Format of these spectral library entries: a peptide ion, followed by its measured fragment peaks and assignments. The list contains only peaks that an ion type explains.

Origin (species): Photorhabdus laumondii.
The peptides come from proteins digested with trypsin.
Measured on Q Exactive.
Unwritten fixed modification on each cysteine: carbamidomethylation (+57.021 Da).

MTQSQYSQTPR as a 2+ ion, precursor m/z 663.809
101.072 <48>[imm. Q] 104.053 <28>[imm. M] 136.076 <5>[imm. Y]
175.119 <11>[y1] 198.088 <7>[internal QS-H2O] 205.101 <20>[a2]
212.103 <4>[internal TQ-H2O] 215.085 <16>[b2-H2O] 216.099 <11>[internal QS]
230.114 <17>[internal TQ] 233.096 <17>[b2] 255.145 <5>[y2-NH3]
272.172 <34>[y2] 299.137 <2>[internal TQS-H2O] 317.146 <5>[internal TQS]
326.146 <5>[internal QSQ-H2O] 343.144 <22>[b3-H2O] 344.152 <6>[internal QSQ]
361.151 <9>[b3] 373.220 <22>[y3] 379.163 <1>[internal SQY]
430.176 <6>[b4-H2O] 448.185 <7>[b4] 501.280 <12>[y4]
538.760 <31>[y9-H2O++] 547.761 <1>[y9++] 548.263 <1>[y9++ isotope]
558.231 <4>[b5-H2O] 570.301 <1>[y5-H2O] 571.281 <1>[y5-NH3]
588.310 <55>[y5] 589.781 <2>[y10-NH3++] 590.273 <2>[y10-NH3++ isotope]
654.803 <7>[precursor-H2O++] 655.313 <2>[precursor-H2O++ isotope] 739.308 <1>[b6]
751.374 <70>[y6] 861.415 <2>[y7-H2O] 862.399 <6>[y7-NH3]
879.432 <39>[y7] 948.445 <6>[y8-H2O] 949.442 <7>[y8-NH3]
950.430 <2>[y8-NH3 isotope] 966.464 <100>[y8] 1077.501 <11>[y9-NH3]
1078.492 <5>[y9-NH3 isotope] 1094.522 <28>[y9] 1178.554 <2>[y10-NH3]
1195.570 <8>[y10]
Posterior probability: 99%